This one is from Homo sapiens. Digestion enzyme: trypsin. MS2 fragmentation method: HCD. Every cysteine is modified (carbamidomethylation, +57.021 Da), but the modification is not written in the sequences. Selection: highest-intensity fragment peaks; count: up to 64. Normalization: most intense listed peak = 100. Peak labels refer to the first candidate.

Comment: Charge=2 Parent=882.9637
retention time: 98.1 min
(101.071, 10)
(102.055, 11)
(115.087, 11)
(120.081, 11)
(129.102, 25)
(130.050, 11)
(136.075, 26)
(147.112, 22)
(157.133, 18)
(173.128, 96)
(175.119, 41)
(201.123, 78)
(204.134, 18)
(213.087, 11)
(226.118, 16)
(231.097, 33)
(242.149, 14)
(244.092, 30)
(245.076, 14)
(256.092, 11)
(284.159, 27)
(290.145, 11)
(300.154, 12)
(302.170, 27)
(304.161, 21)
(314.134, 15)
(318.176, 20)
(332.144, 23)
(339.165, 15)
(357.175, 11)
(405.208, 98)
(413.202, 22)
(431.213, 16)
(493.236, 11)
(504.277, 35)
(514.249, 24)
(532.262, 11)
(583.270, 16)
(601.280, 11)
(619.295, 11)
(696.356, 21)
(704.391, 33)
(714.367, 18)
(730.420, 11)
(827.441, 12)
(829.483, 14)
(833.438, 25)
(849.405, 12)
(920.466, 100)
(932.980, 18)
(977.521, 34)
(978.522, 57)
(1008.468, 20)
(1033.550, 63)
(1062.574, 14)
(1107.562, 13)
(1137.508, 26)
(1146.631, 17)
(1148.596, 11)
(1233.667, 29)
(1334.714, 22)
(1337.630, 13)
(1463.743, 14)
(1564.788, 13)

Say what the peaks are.
y1	147.112
y2	204.134
y3	318.176
y4	405.208
y5	504.277
y7	704.391
y8	833.438
y9	920.466
y10	1033.550
y11	1146.631
y12	1233.667
y13	1334.714
y14	1463.743
b2	201.123
b3	302.170
b4	431.213
b5	532.262
b6	619.295
y1-H2O	129.102
b3-H2O	284.159
b4-H2O	413.202
b5-H2O	514.249
b6-H2O	601.280
b7-H2O	714.367
b8-H2O	827.441
a2	173.128
int TE-H2O	213.087
int TE	231.097
int TET-H2O	314.134
int TET	332.144
Imm-E	102.055

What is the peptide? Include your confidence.
TVTETSLLSESLVSNGK
Estimated probability: 99%

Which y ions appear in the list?
y1, y2, y3, y4, y5, y7, y8, y9, y10, y11, y12, y13 and y14.

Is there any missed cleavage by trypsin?
No, none.